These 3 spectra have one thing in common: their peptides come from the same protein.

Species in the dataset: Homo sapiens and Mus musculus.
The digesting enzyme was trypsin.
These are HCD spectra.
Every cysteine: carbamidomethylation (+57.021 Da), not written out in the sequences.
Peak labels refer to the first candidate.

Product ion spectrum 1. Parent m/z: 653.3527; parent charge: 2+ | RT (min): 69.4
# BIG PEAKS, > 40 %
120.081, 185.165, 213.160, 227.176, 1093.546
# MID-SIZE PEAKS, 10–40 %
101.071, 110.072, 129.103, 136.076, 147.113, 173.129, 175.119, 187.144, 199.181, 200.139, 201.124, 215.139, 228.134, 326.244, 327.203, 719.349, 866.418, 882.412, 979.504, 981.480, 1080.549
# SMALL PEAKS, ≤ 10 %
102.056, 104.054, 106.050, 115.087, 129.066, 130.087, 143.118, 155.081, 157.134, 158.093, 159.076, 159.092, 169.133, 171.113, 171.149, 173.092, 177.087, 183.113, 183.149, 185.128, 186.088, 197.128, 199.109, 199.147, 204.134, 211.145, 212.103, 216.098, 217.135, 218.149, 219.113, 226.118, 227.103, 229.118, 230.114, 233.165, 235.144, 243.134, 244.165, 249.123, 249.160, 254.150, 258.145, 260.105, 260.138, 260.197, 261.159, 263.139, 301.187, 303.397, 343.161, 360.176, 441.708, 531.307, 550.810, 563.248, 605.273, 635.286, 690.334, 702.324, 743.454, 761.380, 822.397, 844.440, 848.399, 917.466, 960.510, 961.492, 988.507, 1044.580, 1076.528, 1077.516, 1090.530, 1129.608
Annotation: {"104.054": "imm(M)", "106.050": "y1", "120.081": "imm(F)", "159.076": "y2-H2O", "177.087": "y2", "185.165": "a2", "213.160": "b2", "216.098": "y3-H2O", "260.105": "int. MGA", "327.203": "b3", "360.176": "y7 2+", "531.307": "int. NLFR", "563.248": "y6", "702.324": "y7-NH3", "719.349": "y7", "743.454": "b6", "848.399": "y8-H2O", "866.418": "y8", "961.492": "y9-H2O", "979.504": "y9", "1076.528": "y10-NH3", "1093.546": "y10", "1129.608": "b10"}
Top candidate: VINLFRPTMGAS
Match confidence: 99%
Alternatives: none in contention

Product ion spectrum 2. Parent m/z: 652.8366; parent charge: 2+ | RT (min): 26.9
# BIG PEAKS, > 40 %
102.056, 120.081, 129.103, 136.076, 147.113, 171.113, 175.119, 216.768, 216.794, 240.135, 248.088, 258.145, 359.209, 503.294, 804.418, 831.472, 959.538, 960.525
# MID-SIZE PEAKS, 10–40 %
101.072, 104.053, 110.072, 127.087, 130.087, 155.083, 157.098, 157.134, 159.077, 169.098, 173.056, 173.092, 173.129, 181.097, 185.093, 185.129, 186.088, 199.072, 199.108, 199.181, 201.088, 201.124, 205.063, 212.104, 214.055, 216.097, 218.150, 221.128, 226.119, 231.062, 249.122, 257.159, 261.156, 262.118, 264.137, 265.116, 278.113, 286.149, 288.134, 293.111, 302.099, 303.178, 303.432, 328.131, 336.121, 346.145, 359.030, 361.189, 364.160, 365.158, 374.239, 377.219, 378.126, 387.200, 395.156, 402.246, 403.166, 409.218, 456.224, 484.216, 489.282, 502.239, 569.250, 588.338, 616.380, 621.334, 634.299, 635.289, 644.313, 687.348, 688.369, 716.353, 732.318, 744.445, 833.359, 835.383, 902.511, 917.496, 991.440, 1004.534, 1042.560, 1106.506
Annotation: {"101.072": "imm(Q)", "104.053": "imm(M)", "171.113": "a2", "175.119": "y1", "181.097": "b2-H2O", "199.108": "b2", "216.097": "int. GAS", "286.149": "y2-NH3", "303.178": "y2", "328.131": "b3-H2O", "346.145": "b3", "402.246": "y3", "403.166": "b4", "503.294": "y4", "616.380": "y5", "744.445": "y6", "831.472": "y7", "902.511": "y8", "959.538": "y9"}
Top candidate: PTM(ox)GASQITVQR
Match confidence: 99%
Alternatives: none in contention

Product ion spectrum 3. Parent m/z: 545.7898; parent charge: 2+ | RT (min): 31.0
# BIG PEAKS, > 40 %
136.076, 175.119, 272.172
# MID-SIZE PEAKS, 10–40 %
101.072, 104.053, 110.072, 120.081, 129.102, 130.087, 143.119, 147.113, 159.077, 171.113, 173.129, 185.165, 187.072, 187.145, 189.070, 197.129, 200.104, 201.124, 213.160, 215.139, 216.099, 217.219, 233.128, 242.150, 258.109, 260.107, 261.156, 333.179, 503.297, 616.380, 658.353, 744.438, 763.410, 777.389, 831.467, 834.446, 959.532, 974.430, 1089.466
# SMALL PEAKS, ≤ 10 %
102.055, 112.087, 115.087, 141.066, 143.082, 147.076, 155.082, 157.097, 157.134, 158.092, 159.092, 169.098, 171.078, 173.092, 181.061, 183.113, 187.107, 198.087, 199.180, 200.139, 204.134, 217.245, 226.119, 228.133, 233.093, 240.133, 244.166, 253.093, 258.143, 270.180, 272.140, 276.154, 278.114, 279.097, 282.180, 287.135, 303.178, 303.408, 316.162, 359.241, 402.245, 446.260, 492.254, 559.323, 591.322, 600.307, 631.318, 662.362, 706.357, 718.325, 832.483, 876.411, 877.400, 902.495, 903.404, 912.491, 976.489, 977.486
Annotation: {"101.072": "imm(Q)", "104.053": "imm(M)", "112.087": "imm(R-NH3)", "158.092": "y1-NH3", "175.119": "y1", "189.070": "b2", "198.087": "int. GAS-H2O", "216.099": "int. GAS", "260.107": "b3", "287.135": "int. ASQ", "303.178": "y2", "402.245": "y3", "503.297": "y4", "616.380": "y5", "744.438": "y6", "831.467": "y7", "959.532": "y9"}
Top candidate: MGASQITVQR
Match confidence: 99%
Alternatives: none in contention

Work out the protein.
Pancreatic lipase-related protein 2 (Pnliprp2, P17892, Mus musculus).

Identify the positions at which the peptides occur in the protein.
VINLFRPTMGAS (439-450), PTMGASQITVQR (445-456), MGASQITVQR (447-456).

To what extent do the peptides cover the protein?
Covered residues: 18/482 (4%).